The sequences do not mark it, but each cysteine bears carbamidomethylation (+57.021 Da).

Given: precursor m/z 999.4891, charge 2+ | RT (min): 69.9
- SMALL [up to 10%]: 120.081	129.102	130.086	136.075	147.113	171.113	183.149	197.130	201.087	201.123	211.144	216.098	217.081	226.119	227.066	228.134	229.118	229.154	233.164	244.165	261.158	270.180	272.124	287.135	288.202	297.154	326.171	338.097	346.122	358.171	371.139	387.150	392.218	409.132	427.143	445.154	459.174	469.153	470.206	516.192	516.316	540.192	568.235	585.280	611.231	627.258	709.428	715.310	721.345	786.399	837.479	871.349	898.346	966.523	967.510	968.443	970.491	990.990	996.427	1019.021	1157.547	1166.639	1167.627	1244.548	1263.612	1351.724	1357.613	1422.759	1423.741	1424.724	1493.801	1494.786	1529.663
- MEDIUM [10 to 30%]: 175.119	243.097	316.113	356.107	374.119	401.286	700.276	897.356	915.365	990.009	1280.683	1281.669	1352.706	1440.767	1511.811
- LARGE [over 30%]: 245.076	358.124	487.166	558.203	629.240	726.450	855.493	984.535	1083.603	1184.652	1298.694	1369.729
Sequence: (ac)-AEDEAAANTVEEPLDLIR
Assignment confidence: very strong, 99%
Theoretical neutral mass: 1996.9589 Da
Precursor error: +2.4 ppm
Peak assignments: 175.119 y1, 183.149 internal PL-CO, 201.087 internal EA, 201.123 internal TV, 211.144 internal PL, 216.098 internal NT, 217.081 internal ED-CO, 227.066 internal ED-H2O, 229.118 internal VE, 243.097 b2, 245.076 internal ED, 272.124 internal EAA, 287.135 internal ANT, 288.202 y2, 316.113 internal DEA, 326.171 internal PLD, 356.107 internal EDE-H2O, 358.124 b3, 358.171 internal AANT, 374.119 internal EDE, 387.150 internal DEAA, 401.286 y3, 445.154 internal EDEA, 459.174 a4, 469.153 b4-H2O, 487.166 b4, 516.316 y4, 540.192 b5-H2O, 558.203 b5, 611.231 b6-H2O, 629.240 b6, 700.276 b7, 709.428 y6-NH3, 726.450 y6, 837.479 y7-H2O, 855.493 y7, 897.356 b9-H2O, 898.346 b9-NH3, 915.365 b9, 966.523 y8-H2O, 967.510 y8-NH3, 984.535 y8, 996.427 b10-H2O, 1083.603 y9, 1166.639 y10-H2O, 1167.627 y10-NH3, 1184.652 y10, 1280.683 y11-H2O, 1281.669 y11-NH3, 1298.694 y11, 1351.724 y12-H2O, 1352.706 y12-NH3, 1369.729 y12, 1422.759 y13-H2O, 1423.741 y13-NH3, 1440.767 y13, 1493.801 y14-H2O, 1494.786 y14-NH3, 1511.811 y14

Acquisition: Proteins were digested with trypsin. Fragmentation: HCD.